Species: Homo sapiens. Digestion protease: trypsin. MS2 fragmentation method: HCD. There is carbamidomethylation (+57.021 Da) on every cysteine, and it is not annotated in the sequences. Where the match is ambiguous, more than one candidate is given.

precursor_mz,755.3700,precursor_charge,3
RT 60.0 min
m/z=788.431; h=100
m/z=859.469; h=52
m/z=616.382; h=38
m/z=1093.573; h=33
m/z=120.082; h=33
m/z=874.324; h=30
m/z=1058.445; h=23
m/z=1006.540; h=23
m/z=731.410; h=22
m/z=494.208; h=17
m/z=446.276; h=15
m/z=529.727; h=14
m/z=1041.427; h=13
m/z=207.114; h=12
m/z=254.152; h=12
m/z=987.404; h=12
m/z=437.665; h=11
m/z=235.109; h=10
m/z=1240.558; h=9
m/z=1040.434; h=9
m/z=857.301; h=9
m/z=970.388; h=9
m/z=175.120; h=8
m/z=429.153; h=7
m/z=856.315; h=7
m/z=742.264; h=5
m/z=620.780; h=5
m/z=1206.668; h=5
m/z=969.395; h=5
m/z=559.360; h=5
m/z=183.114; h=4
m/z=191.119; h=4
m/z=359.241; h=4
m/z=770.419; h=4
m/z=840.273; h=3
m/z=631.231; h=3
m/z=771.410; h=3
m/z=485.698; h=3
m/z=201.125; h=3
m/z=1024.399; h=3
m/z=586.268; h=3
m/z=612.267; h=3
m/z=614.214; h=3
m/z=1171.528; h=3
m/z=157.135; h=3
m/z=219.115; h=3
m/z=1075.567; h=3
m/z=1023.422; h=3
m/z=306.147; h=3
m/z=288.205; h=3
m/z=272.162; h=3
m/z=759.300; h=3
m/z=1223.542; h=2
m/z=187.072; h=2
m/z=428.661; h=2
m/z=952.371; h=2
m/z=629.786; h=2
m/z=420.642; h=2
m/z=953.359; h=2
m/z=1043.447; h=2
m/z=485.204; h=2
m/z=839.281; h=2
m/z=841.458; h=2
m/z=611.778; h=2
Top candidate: QSGEDNQDLAISFAGN(deam)GLSALR
Assignment confidence: secure
Modifications: deamidation on N16
Calculated mass: 2263.0717 Da
Precursor mass error: +7.3 ppm
Intensity explained: 84%
Backbone bonds with an ion: 16 of 21
Source protein: Defensin alpha 5 (DEFA5, Q01523)
Location: 34-55
Taxon: Homo sapiens
Measured neutral mass: 2263.088 Da
Order not shown by the fragments: Q1-N6
Ion assignments:
F immonium: 120.08
y1: 175.12
internal IS-H2O: 183.11
internal GE: 187.07
internal FA-CO: 191.12
internal IS: 201.13
internal SF-CO: 207.11
internal FA: 219.12
internal SF: 235.11
internal AIS-H2O: 254.15
internal AIS: 272.16
y2: 288.21
internal SFA: 306.15
y3: 359.24
y4: 446.28
y5: 559.36
b6-NH3: 614.21
y6: 616.38
b6: 631.23
y7: 731.41
b7-NH3: 742.26
b7: 759.30
y8-H2O: 770.42
y8-NH3: 771.41
y8: 788.43
y9-H2O: 841.46
b8-H2O: 856.32
b8-NH3: 857.30
y9: 859.47
b8: 874.32
b9-H2O: 969.40
b9-NH3: 970.39
b9: 987.40
y10: 1006.54
b10-H2O: 1040.43
b10-NH3: 1041.43
b10: 1058.45
y11-H2O: 1075.57
y11: 1093.57
b11: 1171.53
b12-H2O: 1240.56